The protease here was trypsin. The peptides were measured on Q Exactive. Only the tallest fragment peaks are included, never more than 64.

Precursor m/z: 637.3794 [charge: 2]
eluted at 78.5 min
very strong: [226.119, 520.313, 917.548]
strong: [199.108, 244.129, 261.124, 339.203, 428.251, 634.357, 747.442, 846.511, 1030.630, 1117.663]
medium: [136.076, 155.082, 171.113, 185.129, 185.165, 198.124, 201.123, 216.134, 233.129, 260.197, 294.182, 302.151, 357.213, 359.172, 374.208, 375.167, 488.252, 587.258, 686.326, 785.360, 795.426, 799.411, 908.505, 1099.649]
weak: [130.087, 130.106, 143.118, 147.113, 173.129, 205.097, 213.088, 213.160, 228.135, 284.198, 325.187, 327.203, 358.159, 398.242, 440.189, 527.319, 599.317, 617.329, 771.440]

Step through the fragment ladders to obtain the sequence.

With a charge of 2+, the precursor at m/z 637.3794 amounts to 1272.744 Da as a neutral molecule.

y series | from C-terminus | start H2O + H+ (19.018):
y1 147.113: +128.095 = K
y2 260.197: +113.084 = L/I
y4 520.313: +260.116 = perhaps L/I + M(+15.99), or P + Y (order unknown)
y5 634.357: +114.044 = N
y6 747.442: +113.085 = L/I
y7 846.511: +99.069 = V
y8 917.548: +71.037 = A
y9 1030.630: +113.082 = L/I
y10 1117.663: +87.033 = S
MH+ minus the last y ion: 156.09 = V with the terminal +57.02

b series, N-terminal residue first, counted from a proton (1.007):
b2 244.129: +243.122 = perhaps D + K, or R + S (order unknown)
b3 357.213: +113.084 = L/I
b4 428.251: +71.038 = A
b5 527.319: +99.068 = V

So far the sequence reads [Carbamidomethyl]-VSLAVLN[gap 260.116]LK, with masses in place of the unread parts. L is written for L/I.

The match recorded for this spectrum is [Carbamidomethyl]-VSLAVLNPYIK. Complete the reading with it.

Gap 260.116 -> PY (260.116)
The whole peptide comes to 1272.744 Da, against 1272.744 measured.

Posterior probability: 0.85
Labelled peaks: y1-NH3 = 130.087; immonium Y = 136.076; internal AV-CO = 143.118; y1 = 147.113; internal AV = 171.113; internal SL-CO = 173.129; internal LA = 185.129; internal VL-CO = 185.165; internal SL = 201.123; internal VL = 213.160; a2 = 216.134; b2-H2O = 226.119; internal LN = 228.135; internal PY-CO = 233.129; b2 = 244.129; y2 = 260.197; internal PY = 261.124; internal LAV = 284.198; internal LNP = 325.187; internal VLN = 327.203; b3-H2O = 339.203; b3 = 357.213; internal PYI = 374.208; internal NPY = 375.167; internal AVLN = 398.242; b4 = 428.251; internal LNPY = 488.252; y4 = 520.313; b5 = 527.319; y5-NH3 = 617.329; y5 = 634.357; y6 = 747.442; y7 = 846.511; y8 = 917.548; y9 = 1030.630; y10-H2O = 1099.649; y10 = 1117.663